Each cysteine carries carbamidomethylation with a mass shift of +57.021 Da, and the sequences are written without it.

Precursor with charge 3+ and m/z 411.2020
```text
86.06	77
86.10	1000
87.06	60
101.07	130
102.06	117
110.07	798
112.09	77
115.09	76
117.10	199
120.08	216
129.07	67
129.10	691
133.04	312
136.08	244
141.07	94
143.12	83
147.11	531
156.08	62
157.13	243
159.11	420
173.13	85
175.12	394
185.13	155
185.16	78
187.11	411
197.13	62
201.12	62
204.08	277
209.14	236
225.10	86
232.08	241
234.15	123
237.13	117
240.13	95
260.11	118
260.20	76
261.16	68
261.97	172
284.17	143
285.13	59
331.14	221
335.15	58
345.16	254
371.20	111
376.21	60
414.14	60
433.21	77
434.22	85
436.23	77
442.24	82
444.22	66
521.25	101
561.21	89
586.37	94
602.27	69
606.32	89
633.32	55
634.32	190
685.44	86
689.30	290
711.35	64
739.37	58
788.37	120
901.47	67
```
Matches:
* VCALVSCASHK: 0.99
Modifications: only the fixed ones | Theoretical neutral mass: 1230.5849 Da | Precursor mass error: -0.6 ppm | Explained intensity: 43% | Backbone bonds with an ion: 9 of 10 | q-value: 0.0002 | Observed mass: 1230.584 Da | Residues the ladder does not order: V1-C2
Peaks accounted for: y_1+ 147.11, y_2+ 284.17, y_3+ 371.20, y_4+ 442.24, y_5+ 602.27, y_6+ 689.30, y_6++ 345.16, y_7+ 788.37, b_2+ 260.11, b_3+ 331.14, y_1-H2O+ 129.10, imm(L/I) 86.10, imm(H) 110.07, imm(C(cam)) 133.04

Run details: The sample was taken from Canis lupus familiaris. Sample details: strain: adipose-derived mesenchymal stem cells; material: secretome (conditioned culture medium); health: healthy donor; medium: serum-free DMEM low glucose, 48 h; extract: TCA/deoxycholate protein precipitation, trypsin digest. Protease: trypsin. Instrument | Q Exactive Plus.